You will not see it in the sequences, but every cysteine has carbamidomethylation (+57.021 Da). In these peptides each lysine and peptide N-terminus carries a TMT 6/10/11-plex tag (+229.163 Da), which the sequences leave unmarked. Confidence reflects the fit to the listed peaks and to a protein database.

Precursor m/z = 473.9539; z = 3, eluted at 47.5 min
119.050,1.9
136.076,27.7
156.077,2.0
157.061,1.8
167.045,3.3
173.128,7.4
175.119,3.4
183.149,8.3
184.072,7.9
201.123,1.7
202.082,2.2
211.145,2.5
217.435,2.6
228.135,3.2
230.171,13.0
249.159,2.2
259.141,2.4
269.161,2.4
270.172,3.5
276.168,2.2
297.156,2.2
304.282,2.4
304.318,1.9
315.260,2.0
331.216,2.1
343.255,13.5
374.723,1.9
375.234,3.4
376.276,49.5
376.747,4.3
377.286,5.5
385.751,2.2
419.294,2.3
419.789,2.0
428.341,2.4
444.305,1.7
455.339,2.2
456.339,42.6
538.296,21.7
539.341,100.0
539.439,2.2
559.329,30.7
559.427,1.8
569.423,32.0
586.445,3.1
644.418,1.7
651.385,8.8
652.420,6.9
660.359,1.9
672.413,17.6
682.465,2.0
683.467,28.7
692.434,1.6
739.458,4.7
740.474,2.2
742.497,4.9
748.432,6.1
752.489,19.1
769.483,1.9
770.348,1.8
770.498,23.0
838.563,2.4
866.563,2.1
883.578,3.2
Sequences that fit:
1. TLDLPIYVTR | 99%
Modifications: only the fixed ones
Chemical formula: C63[13C]4H111N14[15N]O18
Monoisotopic mass: 1418.8336 Da
Precursor mass error: +4.4 ppm
Protein match: Coatomer subunit alpha (Copa, G3V6T1)
Residues: 566-575
Taxon: Rattus norvegicus
Measured neutral mass: 1418.840 Da
Fragment ions:
  136.076 Imm-Y
  175.119 y1
  230.171 tag ion
  259.141 y2-NH3
  276.168 y2
  331.216 b1
  374.723 y6^2
  375.234 y3
  444.305 b2
  538.296 y4
  559.329 b3
  644.418 a4
  651.385 y5
  672.413 b4
  748.432 y6
Another precursor seems to contribute: LIINSLYK (3+, m/z 474.64): y1 376.276, b2 456.339, y2 539.341, b3 569.423, y3 652.420, b4 683.467, y4 739.458, b5 770.498, b6 883.578

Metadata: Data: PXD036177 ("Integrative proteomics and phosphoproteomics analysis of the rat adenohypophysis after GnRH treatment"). Species: Rattus norvegicus. Recorded for this sample: material: adenohypophysis; multiplexed conditions: negative control and GnRH (gonadorelin) treated. Proteolysis was carried out with trypsin. Setup: Q Exactive HF, HCD.